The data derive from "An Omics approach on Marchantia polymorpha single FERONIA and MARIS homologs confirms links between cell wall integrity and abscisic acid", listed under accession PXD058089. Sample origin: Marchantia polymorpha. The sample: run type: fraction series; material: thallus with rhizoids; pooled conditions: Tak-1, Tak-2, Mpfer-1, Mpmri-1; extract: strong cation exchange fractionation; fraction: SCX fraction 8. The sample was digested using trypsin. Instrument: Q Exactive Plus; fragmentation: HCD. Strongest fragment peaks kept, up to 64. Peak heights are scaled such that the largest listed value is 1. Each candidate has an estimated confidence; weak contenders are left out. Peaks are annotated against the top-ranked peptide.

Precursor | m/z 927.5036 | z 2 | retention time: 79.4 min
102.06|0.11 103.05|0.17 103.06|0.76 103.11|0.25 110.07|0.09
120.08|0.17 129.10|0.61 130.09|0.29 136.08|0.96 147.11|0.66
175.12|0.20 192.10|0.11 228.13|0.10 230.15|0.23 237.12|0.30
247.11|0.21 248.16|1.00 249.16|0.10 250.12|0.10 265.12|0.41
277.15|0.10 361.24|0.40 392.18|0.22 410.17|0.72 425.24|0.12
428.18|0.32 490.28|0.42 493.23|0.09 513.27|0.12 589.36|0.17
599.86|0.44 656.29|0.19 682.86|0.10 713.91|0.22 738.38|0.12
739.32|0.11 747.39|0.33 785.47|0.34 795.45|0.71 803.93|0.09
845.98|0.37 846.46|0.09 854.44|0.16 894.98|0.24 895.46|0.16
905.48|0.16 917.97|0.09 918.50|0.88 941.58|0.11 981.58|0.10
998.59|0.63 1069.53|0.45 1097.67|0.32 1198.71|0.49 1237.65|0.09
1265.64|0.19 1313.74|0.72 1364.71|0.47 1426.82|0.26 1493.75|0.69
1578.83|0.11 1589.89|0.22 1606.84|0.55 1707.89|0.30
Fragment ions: 147.11 = y1 +K, 248.16 = y2 +T, 361.24 = y3 +L, 490.28 = y4 +E, 589.36 = y5 +V, 785.47 = y7 +PV, 941.58 = y8 +R, 998.59 = y9 +G, 1097.67 = y10 +V, 1198.71 = y11 +T, 599.86 = y11++, 1313.74 = y12 +D, 1426.82 = y13 +L, 713.91 = y13++, 1589.89 = y14 +Y, 795.45 = y14++, 845.98 = y15++ +T, 265.12 = b2 +YT, 428.18 = b3 +Y, 656.29 = b5 +LD, 1069.53 = b9, 1265.64 = b11 +PV, 1364.71 = b12 +V, 682.86 = b12++, 1493.75 = b13 +E, 747.39 = b13++, 1606.84 = b14 +L, 803.93 = b14++, 1707.89 = b15 +T, 854.44 = b15++, 129.10 = y1-H2O, 130.09 = y1-NH3, 230.15 = y2-H2O, 981.58 = y9-NH3, 247.11 = b2-H2O, 410.17 = b3-H2O, 739.32 = b6-H2O, 738.38 = b13-H2O++, 237.12 = a2, 1237.65 = a11, 918.50 = precursor-H2O++, 249.16 = internal-YL-CO, 277.15 = internal-YL, 392.18 = internal-YLD, 425.24 = internal-PVVE, 493.23 = internal-TYLD, 102.06 = imm. E, 136.08 = imm. Y
Call: YTYLDTVGRPVVELTK
Confidence: almost certain
Modifications: none
Precursor mass error: -0.4 ppm
Matched intensity: 85%
Protein match: Dolichyl-diphosphooligosaccharide--protein glycosyltransferase subunit 1 (AXG93_4476s1080, A0A176W6K3)
Protein positions: 399-414
Protein's organism: Marchantia polymorpha
Neutral mass: 1852.993 Da
Residues whose order the peaks leave open: P10-V11